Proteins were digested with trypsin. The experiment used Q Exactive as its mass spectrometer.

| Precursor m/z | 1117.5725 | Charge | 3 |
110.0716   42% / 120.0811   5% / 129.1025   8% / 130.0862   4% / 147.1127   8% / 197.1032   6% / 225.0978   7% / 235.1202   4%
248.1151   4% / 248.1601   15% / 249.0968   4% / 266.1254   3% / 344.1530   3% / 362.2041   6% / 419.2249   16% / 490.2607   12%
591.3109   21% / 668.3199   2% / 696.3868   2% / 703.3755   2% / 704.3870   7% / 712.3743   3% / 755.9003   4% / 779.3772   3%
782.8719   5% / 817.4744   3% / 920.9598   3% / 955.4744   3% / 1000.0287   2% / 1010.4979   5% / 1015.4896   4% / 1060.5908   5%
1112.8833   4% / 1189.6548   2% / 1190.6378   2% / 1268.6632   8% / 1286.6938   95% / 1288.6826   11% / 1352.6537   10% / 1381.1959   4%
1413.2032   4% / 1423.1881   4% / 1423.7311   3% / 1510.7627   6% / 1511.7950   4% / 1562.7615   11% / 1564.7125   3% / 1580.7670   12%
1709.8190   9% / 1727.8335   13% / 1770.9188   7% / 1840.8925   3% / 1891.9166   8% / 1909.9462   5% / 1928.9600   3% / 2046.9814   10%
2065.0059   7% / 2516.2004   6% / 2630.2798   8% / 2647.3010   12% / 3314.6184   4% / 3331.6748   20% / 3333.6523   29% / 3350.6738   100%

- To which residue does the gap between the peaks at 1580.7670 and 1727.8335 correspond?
  The gap comes to 147.0665. The residue that fits is phenylalanine (F), residue mass 147.0684.

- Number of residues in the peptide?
  The peptide is 30 residues long.

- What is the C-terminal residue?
  The residue is lysine (K).

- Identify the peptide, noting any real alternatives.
  1. QHDELRPITFDLDFISHPEGSVLITAGNTK (99%)

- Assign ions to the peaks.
  3350.6738 [prec], 1286.6938 [y13], 110.0716 [imm H], 591.3109 [y6], 419.2249 [y4], 248.1601 [y2], 1727.8335 [b14], 2647.3010 [b23], 490.2607 [y5], 1580.7670 [b13], 1562.7615 [b13-H2O], 2046.9814 [b17-H2O], 1352.6537 [b11], 1709.8190 [b14-H2O], 147.1127 [y1], 2630.2798 [b23-NH3], 1268.6632 [y13-H2O], 129.1025 [y1-H2O], 225.0978 [int SH], 2065.0059 [b17], 1770.9188 [y17], 704.3870 [y7], 1510.7627 [y15], 2516.2004 [b22-H2O], 197.1032 [int SH-CO], 362.2041 [y3], 120.0811 [imm F], 1909.9462 [b16-H2O], 1060.5908 [y11], 235.1202 [int HP], 249.0968 [b2-NH3], 755.9003 [y15(2+)], 248.1151 [b2-H2O], 130.0862 [y1-NH3], 712.3743 [y14(2+)], 779.3772 [b6], 817.4744 [y8], 955.4744 [b16-H2O(2+)], 1840.8925 [b15], 344.1530 [int TAGN], 920.9598 [b15(2+)], 266.1254 [b2], 1423.7311 [y14], 668.3199 [b11-NH3(2+)], 1189.6548 [y12], 1000.0287 [y19(2+)], 703.3755 [y14-H2O(2+)]

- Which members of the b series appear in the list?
  b2, b6, b11, b13, b14, b15, b17 and b23.

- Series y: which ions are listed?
  y1, y2, y3, y4, y5, y6, y7, y8, y11, y12, y13, y14, y15, y17 and y19.